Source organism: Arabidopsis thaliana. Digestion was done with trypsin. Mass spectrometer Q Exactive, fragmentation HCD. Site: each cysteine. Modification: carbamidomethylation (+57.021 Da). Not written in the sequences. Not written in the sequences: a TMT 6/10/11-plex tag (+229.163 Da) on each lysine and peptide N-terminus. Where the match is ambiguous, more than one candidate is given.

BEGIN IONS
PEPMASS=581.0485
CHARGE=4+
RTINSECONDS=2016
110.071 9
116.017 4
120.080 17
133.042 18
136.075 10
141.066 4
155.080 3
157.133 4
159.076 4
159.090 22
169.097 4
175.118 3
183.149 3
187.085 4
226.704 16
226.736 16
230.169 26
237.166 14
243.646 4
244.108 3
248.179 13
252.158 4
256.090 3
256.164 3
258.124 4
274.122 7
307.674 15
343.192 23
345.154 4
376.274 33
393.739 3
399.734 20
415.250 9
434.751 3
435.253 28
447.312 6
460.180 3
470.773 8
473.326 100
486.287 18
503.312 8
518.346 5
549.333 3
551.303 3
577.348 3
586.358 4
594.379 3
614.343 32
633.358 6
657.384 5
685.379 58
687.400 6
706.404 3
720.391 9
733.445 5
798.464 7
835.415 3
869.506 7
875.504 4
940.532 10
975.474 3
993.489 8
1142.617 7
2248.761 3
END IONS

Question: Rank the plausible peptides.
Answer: AGGAQAIAAMAWGTDSCPK
Conf.: 99%
Runners-up: none found

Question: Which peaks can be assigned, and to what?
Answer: imm. C(cam) 133.042; int. GT-H2O 141.066; int. GT 159.076; imm. W 159.090; cleaved tag 230.169; y2²⁺ 237.166; int. WG 244.108; int. AIA 256.164; int. AW 258.124; int. AAM 274.122; int. WGT 345.154; y1 376.274; b3 415.250; int. WGTD 460.180; y2 473.326; b4 486.287; a5 586.358; b5 614.343; y3 633.358; a6 657.384; b6 685.379; y4 720.391; b7 798.464; y5 835.415; b8 869.506; b9 940.532; y7-H2O 975.474; y7 993.489; b11 1142.617

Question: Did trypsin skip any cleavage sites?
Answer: None were missed.